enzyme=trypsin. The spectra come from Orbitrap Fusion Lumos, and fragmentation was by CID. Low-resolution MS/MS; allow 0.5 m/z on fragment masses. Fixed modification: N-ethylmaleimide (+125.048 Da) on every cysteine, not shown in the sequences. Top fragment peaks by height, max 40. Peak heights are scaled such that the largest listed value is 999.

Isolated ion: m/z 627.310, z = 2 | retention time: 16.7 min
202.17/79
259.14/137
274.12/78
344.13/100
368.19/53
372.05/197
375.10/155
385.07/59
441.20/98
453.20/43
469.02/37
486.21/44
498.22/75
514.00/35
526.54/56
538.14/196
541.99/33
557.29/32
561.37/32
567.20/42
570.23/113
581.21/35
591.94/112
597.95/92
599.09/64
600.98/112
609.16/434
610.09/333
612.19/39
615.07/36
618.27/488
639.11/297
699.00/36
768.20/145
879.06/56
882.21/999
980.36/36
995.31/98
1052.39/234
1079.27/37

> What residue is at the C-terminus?
R, that is, arginine.

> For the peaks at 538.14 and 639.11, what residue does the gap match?
Here the gap is 100.97, a match for threonine (T) with its residue mass of 101.05.

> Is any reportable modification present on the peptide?
No modifications to list.

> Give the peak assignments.
m/z 274.12: y2 +VR
m/z 375.10: y3 +T
m/z 538.14: y4 +Y
m/z 639.11: y5 +T
m/z 768.20: y6 +E
m/z 882.21: y7 +N
m/z 995.31: y8 +I
m/z 498.22: y8^2
m/z 1052.39: y9 +G
m/z 526.54: y9^2
m/z 570.23: y10^2 +S
m/z 202.17: b2 +NS
m/z 259.14: b3 +G
m/z 372.05: b4 +I
m/z 486.21: b5 +N
m/z 615.07: b6 +E
m/z 879.06: b8 +TY
m/z 980.36: b9 +T
m/z 1079.27: b10 +V
m/z 469.02: b5-NH3
m/z 597.95: b6-NH3
m/z 344.13: a4
m/z 618.27: precursor-H2O^2

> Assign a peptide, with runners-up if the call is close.
NSGINETYTVR
Match probability: 99%

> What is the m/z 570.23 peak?
m/z 570.23 is labelled y10^2, which refers to the last 10 residues (SGINETYTVR), charge 2+.